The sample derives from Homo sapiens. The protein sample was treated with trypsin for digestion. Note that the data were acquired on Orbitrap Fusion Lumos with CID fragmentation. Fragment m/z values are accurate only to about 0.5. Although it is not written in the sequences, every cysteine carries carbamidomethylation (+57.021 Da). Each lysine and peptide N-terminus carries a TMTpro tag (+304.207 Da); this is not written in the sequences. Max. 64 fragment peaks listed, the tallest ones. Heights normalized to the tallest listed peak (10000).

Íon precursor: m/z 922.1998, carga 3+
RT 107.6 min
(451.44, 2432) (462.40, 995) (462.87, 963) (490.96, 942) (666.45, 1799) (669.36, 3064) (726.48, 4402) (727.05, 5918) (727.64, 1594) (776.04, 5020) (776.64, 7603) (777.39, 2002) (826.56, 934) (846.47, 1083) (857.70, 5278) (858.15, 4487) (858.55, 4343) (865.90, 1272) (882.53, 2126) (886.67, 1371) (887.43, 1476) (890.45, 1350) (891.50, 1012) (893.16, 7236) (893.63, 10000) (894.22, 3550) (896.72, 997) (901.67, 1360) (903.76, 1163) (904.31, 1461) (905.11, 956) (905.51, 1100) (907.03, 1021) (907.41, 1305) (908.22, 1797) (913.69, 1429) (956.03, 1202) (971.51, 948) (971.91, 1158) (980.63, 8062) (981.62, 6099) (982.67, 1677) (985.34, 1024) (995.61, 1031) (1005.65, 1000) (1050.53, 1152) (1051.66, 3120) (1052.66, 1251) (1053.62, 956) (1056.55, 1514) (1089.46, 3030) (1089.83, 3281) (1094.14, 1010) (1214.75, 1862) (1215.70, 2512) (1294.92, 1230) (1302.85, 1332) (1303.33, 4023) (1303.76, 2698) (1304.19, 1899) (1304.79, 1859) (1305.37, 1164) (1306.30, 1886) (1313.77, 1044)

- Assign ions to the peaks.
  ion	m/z
y6	980.63
b10++	893.16
y6 isotope	981.62
b9++	857.70
b8++	776.04
b7++	726.48
y7	1051.66
b6++	669.36
y1	451.44
y8	1214.75
y3	666.45
y7 isotope	1052.66
b13++	1050.53
y9	1313.77
y5++	462.40
y4	826.56

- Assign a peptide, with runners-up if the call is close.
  {"KYPLLLDVYAGPCSQK": "confident, 99%"}

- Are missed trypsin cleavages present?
  1 in total, after K1.

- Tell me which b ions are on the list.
  b6, b7, b8, b9, b10 and b13.